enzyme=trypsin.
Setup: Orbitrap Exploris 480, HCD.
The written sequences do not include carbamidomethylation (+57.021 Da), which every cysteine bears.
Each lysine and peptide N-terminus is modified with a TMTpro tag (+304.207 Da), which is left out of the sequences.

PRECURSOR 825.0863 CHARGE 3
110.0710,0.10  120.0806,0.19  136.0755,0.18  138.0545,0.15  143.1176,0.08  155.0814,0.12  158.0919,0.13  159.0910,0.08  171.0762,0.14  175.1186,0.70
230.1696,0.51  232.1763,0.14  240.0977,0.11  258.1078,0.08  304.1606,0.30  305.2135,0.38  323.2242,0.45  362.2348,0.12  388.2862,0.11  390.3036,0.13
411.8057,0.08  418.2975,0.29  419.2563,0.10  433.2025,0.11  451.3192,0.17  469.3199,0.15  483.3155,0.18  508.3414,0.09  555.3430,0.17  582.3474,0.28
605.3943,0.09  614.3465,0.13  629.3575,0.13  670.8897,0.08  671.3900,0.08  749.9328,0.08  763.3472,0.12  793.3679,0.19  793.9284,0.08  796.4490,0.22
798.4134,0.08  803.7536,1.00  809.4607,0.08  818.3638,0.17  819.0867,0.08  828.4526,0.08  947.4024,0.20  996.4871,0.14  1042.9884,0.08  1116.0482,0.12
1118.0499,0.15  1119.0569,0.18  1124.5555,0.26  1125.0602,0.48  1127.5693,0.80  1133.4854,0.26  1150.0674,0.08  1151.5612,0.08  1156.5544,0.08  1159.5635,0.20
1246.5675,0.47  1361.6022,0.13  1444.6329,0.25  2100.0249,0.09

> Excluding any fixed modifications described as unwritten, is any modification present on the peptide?
Yes, oxidation on M4.

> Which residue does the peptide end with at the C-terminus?
R, that is, arginine.

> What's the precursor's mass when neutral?
From (m/z − 1.00728) × 3 we get 2472.237 Da.

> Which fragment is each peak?
175.1186	y1
304.1606	y2
433.2025	y3
818.3638	y6
947.4024	y7
1133.4854	y8
1246.5675	y9
1361.6022	y10
418.2975	b1
483.3155	b3++
614.3465	b5++
670.8897	b6++
828.4526	b8++
1150.0674	b13++
158.0919	y1-NH3
1444.6329	y11-CH4SO
390.3036	a1
803.7536	parent-CH4SO+++
819.0867	parent-H2O+++
159.0910	immonium W
305.2135	cleaved tag
671.3900	b6++ M+1

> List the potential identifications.
IKDM[+15.9949]DLWEQQEEER (confidence 99%)

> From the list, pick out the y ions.
y1, y2, y3, y6, y7, y8, y9 and y10.